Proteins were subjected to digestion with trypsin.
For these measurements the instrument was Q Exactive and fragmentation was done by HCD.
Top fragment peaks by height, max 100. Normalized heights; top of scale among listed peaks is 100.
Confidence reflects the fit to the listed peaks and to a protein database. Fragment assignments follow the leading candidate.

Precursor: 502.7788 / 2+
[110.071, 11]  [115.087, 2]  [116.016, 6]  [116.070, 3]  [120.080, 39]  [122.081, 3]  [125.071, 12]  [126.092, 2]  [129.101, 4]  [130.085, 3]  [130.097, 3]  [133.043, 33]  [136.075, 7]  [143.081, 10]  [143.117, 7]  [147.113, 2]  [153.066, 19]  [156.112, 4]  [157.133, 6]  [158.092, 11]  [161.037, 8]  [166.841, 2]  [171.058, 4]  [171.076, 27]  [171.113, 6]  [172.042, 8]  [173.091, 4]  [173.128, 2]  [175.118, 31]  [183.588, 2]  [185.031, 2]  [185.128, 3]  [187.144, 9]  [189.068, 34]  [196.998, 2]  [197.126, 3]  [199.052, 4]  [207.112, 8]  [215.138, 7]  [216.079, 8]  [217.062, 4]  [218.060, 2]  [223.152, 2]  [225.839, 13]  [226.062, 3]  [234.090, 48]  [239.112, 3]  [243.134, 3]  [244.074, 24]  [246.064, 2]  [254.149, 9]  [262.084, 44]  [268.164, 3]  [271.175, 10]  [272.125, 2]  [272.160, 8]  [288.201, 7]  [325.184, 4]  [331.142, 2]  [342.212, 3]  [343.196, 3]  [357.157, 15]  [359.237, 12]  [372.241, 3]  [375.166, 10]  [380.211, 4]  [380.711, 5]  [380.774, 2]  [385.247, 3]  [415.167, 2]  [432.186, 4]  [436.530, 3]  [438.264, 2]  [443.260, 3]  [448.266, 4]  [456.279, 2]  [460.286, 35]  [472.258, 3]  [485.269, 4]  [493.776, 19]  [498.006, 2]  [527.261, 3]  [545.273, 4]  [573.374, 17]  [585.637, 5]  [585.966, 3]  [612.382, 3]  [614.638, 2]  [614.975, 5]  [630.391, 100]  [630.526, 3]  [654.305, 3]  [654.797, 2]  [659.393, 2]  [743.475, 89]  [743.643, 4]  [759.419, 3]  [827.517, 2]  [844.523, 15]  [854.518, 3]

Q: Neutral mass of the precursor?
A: The calculation (m/z − 1.00728) × 2 returns 1003.543 Da.

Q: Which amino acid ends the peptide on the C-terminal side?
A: Arginine, i.e. R.

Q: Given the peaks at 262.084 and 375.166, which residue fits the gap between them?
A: The residue matching the gap of 113.082 is leucine or isoleucine (L/I), residue mass 113.084.

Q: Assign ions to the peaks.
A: {"175.118": "y1 +R", "288.201": "y2 +L", "359.237": "y3 +A", "460.286": "y4 +T", "573.374": "y5 +L", "630.391": "y6 +G", "743.475": "y7 +L", "372.241": "y7++", "844.523": "y8 +T", "262.084": "b2 +C(cam)T", "375.166": "b3 +L", "432.186": "b4 +G", "545.273": "b5 +L", "158.092": "y1-NH3", "271.175": "y2-NH3", "342.212": "y3-NH3", "443.260": "y4-NH3", "612.382": "y6-H2O", "244.074": "b2-H2O", "357.157": "b3-H2O", "527.261": "b5-H2O", "133.043": "a1", "234.090": "a2", "493.776": "prec-H2O++", "143.117": "internal LG-CO", "157.133": "internal AL-CO", "171.113": "internal LG", "173.091": "internal TA", "185.128": "internal AL", "187.144": "internal TL-CO", "197.126": "internal TL-H2O", "215.138": "internal TL", "254.149": "internal TLG-H2O", "272.160": "internal TLG", "343.196": "internal GLTA"}

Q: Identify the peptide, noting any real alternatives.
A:
* C(cam)TLGLTALR 0.99

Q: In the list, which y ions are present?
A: y1, y2, y3, y4, y5, y6, y7 and y8.